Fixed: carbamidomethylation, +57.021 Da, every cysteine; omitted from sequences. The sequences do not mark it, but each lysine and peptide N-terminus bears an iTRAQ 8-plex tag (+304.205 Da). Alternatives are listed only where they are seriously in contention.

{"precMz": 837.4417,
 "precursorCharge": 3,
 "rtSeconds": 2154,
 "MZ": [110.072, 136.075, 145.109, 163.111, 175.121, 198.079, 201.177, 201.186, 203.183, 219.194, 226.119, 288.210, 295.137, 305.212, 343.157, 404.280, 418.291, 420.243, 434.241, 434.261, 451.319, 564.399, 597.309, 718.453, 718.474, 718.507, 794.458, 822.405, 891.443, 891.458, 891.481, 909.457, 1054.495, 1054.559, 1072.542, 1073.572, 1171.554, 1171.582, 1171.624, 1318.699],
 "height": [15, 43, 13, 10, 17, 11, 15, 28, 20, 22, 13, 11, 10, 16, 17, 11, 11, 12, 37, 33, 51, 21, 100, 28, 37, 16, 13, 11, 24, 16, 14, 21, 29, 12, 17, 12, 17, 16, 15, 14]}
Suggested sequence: EYPQSYVFVIDM(ox)PGLK, firm
Modified residues: oxidation on M12
Calculated mass: 2509.3388 Da
Mass error: -14.1 ppm
Precursor neutral mass: 2509.303 Da
Residues the ladder does not order: P3-S5, F8-M12, P13-G14
Peaks accounted for:
136.08 → imm. Y
226.12 → internal PQ
305.21 → whole tag
434.26 → b(1)
451.32 → y(1)
564.40 → y(2)
597.31 → b(2)
718.47 → y(4)
891.46 → b(5)-18
909.46 → b(5)
1054.50 → b(6)-18
1072.54 → b(6)
1171.58 → b(7)

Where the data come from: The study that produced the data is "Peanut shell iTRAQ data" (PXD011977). The biological material was derived from Arachis hypogaea. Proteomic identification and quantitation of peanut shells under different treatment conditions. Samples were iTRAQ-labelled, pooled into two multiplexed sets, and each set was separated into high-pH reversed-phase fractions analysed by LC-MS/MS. Experimental condition: run type: fraction series; material: shell; extract: high-pH reversed-phase peptide fraction; itraq channels: mixed treatment conditions. The sample was digested using trypsin. What were the spectra measured on? TripleTOF 5600.